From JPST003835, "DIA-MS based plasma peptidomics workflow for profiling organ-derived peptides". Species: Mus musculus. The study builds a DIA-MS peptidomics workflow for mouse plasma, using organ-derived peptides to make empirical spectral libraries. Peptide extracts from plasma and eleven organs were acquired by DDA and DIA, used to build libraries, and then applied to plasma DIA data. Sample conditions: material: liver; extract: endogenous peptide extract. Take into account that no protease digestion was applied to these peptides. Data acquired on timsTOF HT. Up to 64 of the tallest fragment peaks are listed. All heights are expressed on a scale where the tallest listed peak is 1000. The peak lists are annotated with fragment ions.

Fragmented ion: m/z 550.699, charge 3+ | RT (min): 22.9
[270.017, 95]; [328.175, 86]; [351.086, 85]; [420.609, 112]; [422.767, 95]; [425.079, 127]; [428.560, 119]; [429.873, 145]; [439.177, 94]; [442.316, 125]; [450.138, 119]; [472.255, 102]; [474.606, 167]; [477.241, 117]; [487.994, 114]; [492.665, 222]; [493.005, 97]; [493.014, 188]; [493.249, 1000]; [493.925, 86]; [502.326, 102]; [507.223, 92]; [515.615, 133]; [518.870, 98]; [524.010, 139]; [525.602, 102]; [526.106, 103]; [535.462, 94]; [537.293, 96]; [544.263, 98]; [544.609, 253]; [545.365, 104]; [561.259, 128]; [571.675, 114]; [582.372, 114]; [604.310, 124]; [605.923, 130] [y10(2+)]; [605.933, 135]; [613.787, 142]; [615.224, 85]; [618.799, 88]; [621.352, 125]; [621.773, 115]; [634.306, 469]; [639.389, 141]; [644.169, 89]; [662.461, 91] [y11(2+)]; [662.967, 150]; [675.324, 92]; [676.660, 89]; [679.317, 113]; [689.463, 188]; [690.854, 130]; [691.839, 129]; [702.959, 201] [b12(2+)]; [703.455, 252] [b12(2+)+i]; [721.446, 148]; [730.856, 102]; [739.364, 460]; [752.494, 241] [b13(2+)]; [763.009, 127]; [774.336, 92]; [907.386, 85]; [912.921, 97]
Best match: [-17.0265]-QSKILKVIRKNIVK
Estimated confidence: fair
Other possibilities: [-17.0265]-QSKILKVIRKNLVK [speculative]
The I/L forms fit the peaks equally well.
Precursor neutral mass: 1649.075 Da